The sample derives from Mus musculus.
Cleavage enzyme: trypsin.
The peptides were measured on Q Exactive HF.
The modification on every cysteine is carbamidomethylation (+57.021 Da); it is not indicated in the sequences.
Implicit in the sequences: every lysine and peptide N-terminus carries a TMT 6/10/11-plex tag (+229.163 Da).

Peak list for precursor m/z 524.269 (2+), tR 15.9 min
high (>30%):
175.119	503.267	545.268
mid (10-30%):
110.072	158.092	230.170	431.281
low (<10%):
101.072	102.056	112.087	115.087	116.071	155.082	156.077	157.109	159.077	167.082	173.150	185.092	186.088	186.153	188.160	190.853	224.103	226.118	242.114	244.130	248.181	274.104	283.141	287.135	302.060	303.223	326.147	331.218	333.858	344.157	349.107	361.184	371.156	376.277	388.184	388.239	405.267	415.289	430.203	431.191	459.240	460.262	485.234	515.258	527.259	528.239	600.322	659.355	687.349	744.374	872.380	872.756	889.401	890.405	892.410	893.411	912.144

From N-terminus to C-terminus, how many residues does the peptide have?
Residue count: 8.

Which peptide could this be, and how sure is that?
TGDPSGER
Confidence in the match: 99%

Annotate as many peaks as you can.
imm(E)	102.056
imm(R-17)	112.087
y1-18	157.109
y1-17	158.092
internal PS-18	167.082
y1	175.119
internal PS	185.092
internal PSG-18	224.103
intact tag	230.170
internal PSG	242.114
internal SGE	274.104
y2-17	287.135
a1	303.223
b1	331.218
y3-17	344.157
y3	361.184
internal PSGE	371.156
b2	388.239
y4-18	430.203
y4-17	431.191
b3	503.267
parent-18^2	515.258
y5-18	527.259
y5-17	528.239
y5	545.268
b4	600.322
a5	659.355
b5	687.349
b6	744.374

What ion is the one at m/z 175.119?
The identity of the m/z 175.119 peak is y1: the last residue (R), charge 1+.